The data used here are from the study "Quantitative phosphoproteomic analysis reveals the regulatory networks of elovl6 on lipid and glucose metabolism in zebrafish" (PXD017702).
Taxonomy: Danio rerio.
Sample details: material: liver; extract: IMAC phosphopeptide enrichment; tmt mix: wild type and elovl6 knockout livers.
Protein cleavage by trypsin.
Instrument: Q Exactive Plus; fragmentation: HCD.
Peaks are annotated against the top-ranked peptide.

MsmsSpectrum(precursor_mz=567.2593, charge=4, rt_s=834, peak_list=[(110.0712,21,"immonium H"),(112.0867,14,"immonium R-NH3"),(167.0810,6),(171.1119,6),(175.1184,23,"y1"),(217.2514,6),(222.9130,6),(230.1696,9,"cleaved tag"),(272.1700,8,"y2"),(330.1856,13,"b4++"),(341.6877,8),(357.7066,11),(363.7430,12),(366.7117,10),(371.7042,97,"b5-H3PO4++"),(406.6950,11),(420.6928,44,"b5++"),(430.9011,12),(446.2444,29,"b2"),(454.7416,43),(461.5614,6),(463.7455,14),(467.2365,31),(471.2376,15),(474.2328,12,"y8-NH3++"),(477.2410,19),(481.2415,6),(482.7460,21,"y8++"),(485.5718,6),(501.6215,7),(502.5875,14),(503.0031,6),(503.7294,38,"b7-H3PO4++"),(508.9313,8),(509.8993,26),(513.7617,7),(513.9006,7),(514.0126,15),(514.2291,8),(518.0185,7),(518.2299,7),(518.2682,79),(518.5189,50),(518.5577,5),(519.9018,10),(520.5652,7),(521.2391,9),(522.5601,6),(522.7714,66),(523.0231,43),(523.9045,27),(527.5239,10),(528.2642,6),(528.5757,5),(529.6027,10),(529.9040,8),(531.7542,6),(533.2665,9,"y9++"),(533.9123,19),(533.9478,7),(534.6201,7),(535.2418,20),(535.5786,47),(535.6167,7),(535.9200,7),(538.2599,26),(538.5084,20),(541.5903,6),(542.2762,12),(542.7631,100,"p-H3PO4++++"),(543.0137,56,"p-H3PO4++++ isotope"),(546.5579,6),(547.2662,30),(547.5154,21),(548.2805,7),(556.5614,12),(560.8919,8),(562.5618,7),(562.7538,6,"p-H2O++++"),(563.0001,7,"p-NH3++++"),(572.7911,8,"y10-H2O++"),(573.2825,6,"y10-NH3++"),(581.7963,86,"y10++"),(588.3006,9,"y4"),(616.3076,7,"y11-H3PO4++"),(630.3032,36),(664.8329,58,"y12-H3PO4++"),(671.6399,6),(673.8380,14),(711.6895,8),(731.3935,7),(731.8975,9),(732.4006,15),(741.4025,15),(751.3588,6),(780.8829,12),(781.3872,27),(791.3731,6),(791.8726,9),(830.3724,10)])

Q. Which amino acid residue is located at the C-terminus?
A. That is arginine (R).

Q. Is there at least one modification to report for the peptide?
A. Yes, specifically a TMT 6/10/11-plex tag on the N-terminus, phosphorylation on T5, phosphorylation on S7 and carbamidomethylation on C14.

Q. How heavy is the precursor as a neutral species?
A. 2265.008 Da, calculated as (m/z − 1.00728) × 4.

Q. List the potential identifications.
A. [+229.1629]-TDGRT[+79.9663]PS[+79.9663]PTPAAHC[+57.0215]RPR
Certainty: very likely
Alternatives: [+229.1629]-TDGRT[+79.9663]PSPT[+79.9663]PAAHC[+57.0215]RPR, long shot

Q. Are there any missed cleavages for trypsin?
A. The count is 1, after R4.

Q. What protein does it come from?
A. BAG family molecular chaperone regulator 3 (bag3, A0A8M1N1F2), residues 130 to 146.

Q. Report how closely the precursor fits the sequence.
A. The m/z calculates to 567.2592, so the error is +0.1 ppm.

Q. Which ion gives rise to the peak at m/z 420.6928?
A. The peak at m/z 420.6928 is the ion b5++, which here means the first 5 residues (TDGRT), charge 2+.